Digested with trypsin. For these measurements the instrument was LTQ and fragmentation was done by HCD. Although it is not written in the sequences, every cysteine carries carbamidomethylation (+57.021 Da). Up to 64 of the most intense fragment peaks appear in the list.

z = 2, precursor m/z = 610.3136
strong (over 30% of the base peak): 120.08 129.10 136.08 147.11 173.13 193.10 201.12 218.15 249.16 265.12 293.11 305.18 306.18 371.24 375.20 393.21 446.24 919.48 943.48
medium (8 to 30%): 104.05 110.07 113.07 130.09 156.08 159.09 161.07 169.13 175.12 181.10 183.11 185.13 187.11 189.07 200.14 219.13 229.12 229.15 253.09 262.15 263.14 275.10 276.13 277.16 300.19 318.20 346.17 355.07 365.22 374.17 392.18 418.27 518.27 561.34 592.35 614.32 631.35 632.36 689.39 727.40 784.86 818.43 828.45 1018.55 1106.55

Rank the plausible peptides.
- IYDTLQDPVR (prob. 0.90)

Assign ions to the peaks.
136.08 [Y immonium] | 175.12 [y_1] | 249.16 [a_2] | 277.16 [b_2] | 371.24 [y_3] | 374.17 [b_3-H2O] | 392.18 [b_3] | 614.32 [y_5] | 727.40 [y_6] | 828.45 [y_7] | 943.48 [y_8] | 1106.55 [y_9]

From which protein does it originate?
CTP synthase (C24_LOCUS12424, A0A5S9XBQ0), residues 302 to 311; number of other genes with the same peptide: 2.

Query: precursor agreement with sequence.
Referenced to the computed m/z of 610.3195, the error is -9.7 ppm.

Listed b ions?
b2 and b3.

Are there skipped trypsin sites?
Count: 0.